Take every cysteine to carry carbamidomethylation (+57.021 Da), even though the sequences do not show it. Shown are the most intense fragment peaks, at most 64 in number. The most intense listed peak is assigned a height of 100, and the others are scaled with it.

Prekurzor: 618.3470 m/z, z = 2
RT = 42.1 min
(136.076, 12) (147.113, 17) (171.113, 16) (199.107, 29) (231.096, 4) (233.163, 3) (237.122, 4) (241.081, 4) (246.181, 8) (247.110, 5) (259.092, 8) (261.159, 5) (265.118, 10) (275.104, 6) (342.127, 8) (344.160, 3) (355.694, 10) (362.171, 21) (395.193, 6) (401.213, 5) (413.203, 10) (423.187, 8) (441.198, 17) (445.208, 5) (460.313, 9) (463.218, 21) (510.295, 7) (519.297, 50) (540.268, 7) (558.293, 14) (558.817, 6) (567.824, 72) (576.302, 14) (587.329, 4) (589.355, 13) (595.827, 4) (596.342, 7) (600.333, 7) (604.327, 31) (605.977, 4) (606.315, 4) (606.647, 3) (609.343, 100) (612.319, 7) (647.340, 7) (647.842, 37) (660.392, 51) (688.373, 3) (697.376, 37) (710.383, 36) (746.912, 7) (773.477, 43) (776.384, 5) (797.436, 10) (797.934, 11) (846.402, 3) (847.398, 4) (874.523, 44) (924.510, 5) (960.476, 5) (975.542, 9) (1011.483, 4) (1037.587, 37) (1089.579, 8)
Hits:
- TPYTIAETLVK | 99%
Molecular formula: C57H94N12O18
Error: -1.2 ppm
Bond coverage: 9 of 10
Matched peaks: immonium Y at 136.076, y_1 at 147.113, a_2 at 171.113, b_2 at 199.107, ET internal at 231.096, YT-CO internal at 237.122, y_2 at 246.181, YT-H2O internal at 247.110, YT internal at 265.118, b_3-H2O at 344.160, b_3 at 362.171, b_4-H2O at 445.208, y_4 at 460.313, b_4 at 463.218, y_9-H2O++ at 510.295, y_9++ at 519.297, b_5-H2O at 558.293, y_10-H2O++ at 558.817, y_10++ at 567.824, b_5 at 576.302, y_5 at 589.355, precursor-H2O++ at 609.343, b_6 at 647.340, y_6 at 660.392, y_7 at 773.477, b_7 at 776.384, y_8 at 874.523, y_9 at 1037.587, b_10 at 1089.579

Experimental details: The sample: run type: standard. Fragmentation technique: HCD. Sample: chemically synthesised peptides.